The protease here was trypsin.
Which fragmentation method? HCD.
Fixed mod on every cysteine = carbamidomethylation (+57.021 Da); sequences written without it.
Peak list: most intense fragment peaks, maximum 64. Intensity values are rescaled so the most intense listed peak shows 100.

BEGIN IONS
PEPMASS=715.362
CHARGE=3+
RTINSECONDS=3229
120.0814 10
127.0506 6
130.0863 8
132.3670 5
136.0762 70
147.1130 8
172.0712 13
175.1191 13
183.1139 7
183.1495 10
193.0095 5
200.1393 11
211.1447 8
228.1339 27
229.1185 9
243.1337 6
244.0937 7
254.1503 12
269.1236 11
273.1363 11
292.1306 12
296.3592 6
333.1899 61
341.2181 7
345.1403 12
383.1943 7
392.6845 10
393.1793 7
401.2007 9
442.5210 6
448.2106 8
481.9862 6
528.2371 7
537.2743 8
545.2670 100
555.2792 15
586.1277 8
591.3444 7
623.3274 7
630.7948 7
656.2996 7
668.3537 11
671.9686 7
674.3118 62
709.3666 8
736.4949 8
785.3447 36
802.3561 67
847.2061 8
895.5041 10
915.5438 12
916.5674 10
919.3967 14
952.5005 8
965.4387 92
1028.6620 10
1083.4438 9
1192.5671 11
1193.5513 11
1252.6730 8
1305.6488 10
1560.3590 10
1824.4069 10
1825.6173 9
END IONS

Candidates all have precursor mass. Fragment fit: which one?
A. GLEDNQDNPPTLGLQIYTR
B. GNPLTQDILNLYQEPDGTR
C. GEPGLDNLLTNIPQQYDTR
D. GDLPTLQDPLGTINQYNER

B, i.e. GNPLTQDILNLYQEPDGTR. In terms of matched b and y ions, the counts are 1 for A, 13 for B, 1 for C and 2 for D.

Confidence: 99%
Annotated peaks:
  136.0762 imm Y
  172.0712 b2
  175.1191 y1
  183.1495 int PL-CO
  200.1393 int LN-CO
  211.1447 int PL
  228.1339 int LN
  229.1185 int DI
  244.0937 int QD
  269.1236 b3
  273.1363 y5++
  292.1306 int YQ
  333.1899 y3
  341.2181 int ILN
  345.1403 int TQD
  392.6845 y7-H2O++
  393.1793 y7-NH3++
  448.2106 y4
  528.2371 y5-NH3
  545.2670 y5
  555.2792 int PLTQD
  656.2996 y6-H2O
  674.3118 y6
  709.3666 precursor-H2O+++
  785.3447 y7-NH3
  802.3561 y7
  952.5005 b9
  965.4387 y8
  1192.5671 y10
  1305.6488 y11